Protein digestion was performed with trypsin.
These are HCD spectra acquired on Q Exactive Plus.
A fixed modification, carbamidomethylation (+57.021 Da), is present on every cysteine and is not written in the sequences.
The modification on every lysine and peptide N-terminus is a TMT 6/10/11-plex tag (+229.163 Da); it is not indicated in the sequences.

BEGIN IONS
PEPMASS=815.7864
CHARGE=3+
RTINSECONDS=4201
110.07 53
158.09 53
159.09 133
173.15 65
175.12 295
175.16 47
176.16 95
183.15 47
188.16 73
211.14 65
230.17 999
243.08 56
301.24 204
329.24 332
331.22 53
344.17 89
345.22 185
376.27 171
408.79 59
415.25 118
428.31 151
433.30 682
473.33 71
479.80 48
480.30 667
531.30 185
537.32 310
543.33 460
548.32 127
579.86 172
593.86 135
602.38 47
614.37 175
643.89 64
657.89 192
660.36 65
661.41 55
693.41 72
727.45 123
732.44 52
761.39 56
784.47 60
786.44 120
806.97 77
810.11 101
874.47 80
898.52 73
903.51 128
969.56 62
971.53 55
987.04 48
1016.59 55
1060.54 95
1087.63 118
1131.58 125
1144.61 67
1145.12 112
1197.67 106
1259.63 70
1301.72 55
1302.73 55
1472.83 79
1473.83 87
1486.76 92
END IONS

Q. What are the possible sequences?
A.
* TGKVDNIQAGELTEGIWR | confident, 99%

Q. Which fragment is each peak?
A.
230.17	whole tag
480.30	b5++
537.32	b6++
175.12	y1
657.89	b8++
531.30	y4
593.86	b7++
159.09	W immonium
1131.58	y10
786.44	b11++
810.11	precursor-NH3+++
1060.54	y9
1486.76	y13
344.17	y2-NH3
874.47	y7
693.41	b9++
1259.63	y11
761.39	y6
331.22	b1
158.09	y1-NH3

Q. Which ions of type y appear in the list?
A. y1, y4, y6, y7, y9, y10, y11 and y13.